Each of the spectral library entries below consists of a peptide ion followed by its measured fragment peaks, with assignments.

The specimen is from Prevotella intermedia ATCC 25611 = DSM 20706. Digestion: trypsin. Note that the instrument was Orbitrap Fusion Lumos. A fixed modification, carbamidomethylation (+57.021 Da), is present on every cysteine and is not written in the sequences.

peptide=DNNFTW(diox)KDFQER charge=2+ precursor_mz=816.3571
peak 129.102 100
peak 934.482 94
peak 230.077 87 "b2"
peak 579.289 82 "y4"
peak 1141.528 80 "y8"
peak 694.317 76 "y5"
peak 175.119 73 "y1"
peak 933.479 65
peak 344.121 45 "b3"
peak 120.080 39 "immonium F"
peak 136.076 38
peak 178.242 35
peak 822.413 35 "y6"
peak 1040.482 34 "y7"
peak 1023.458 33 "y7-NH3"
peak 147.113 32
peak 221.059 31
peak 808.349 29 "p-NH3²⁺ 13C"
peak 292.096 29
peak 110.071 28
peak 130.086 26
peak 1288.590 25 "y9"
peak 432.220 25 "y3"
peak 491.188 24 "b4"
peak 752.403 23
peak 276.171 23
peak 304.162 23 "y2"
peak 1062.578 22
peak 807.848 21 "p-NH3²⁺"
peak 758.842 20 "y11²⁺"
peak 506.308 20
peak 421.139 19
peak 644.799 18 "y9²⁺"
peak 212.066 17 "b2-H2O"
peak 1124.510 15 "y8-NH3"
peak 928.457 15
peak 701.820 14 "y10²⁺"
peak 1041.465 14
peak 1210.655 14
peak 229.094 13 "int NN"
Estimated confidence: probable, 90%

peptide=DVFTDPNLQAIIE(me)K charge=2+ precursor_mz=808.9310
peak 120.080 100 "immonium F"
peak 187.107 94 "a2"
peak 1039.614 88 "y9"
peak 215.102 74 "b2"
peak 524.283 30 "int PNLQA"
peak 403.255 27 "y3"
peak 346.140 27 "int FTD-H2O"
peak 1255.691 26 "y11"
peak 364.150 24 "int FTD"
peak 637.367 24 "int PNLQAI"
peak 1154.644 22 "y10"
peak 178.241 22
peak 290.171 20 "y2"
peak 520.311 20 "y9²⁺"
peak 325.187 19 "int PNL"
peak 249.123 19 "int FT"
peak 362.170 19 "b3"
peak 715.435 17 "y6"
peak 587.376 17 "y5"
peak 212.103 16 "int PN"
peak 453.246 14 "int PNLQ"
peak 231.112 13 "int FT-H2O"
peak 136.076 13
peak 147.113 13 "y1"
peak 516.338 12 "y4"
peak 313.187 11 "int LQA"
peak 752.396 11
peak 176.107 11
peak 639.308 10
peak 221.128 10 "int FT-CO"
peak 750.449 9
peak 942.553 9 "y8"
peak 130.086 9 "y1-NH3"
peak 1403.741 9
peak 828.525 8 "y7"
peak 445.208 8 "b4-H2O"
peak 317.150 7
peak 427.230 7 "int NLQA"
peak 327.132 7 "int DPN"
peak 426.271 7 "int LQAI"
Estimated confidence: probable, 90%